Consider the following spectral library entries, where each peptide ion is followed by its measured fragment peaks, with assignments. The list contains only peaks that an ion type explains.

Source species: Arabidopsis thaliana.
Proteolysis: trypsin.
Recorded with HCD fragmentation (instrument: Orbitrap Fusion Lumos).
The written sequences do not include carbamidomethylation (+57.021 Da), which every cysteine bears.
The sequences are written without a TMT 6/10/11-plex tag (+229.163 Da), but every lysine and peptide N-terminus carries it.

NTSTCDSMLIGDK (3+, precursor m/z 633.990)
<133.043, 4> [C(cam) immonium]
<230.170, 21> [intact tag]
<276.065, 4> [int CD]
<344.214, 3> [b1]
<345.087, 4> [int CDS-H2O]
<363.098, 3> [int CDS]
<376.276, 40> [y1]
<445.262, 4> [b2]
<491.304, 20> [y2]
<532.294, 8> [b3]
<548.325, 100> [y3]
<615.332, 5> [b4-H2O]
<661.410, 43> [y4]
<774.494, 12> [y5]
<793.372, 7> [b5]
<908.400, 20> [b6]
<967.440, 3> [a7]
<977.421, 35> [b7-H2O]
<995.432, 45> [b7]
<1098.478, 10> [a8]
<1108.463, 6> [b8-H2O]
<1126.473, 36> [b8]
<1211.561, 2> [a9]
<1239.557, 11> [b9]
Posterior probability: 0.99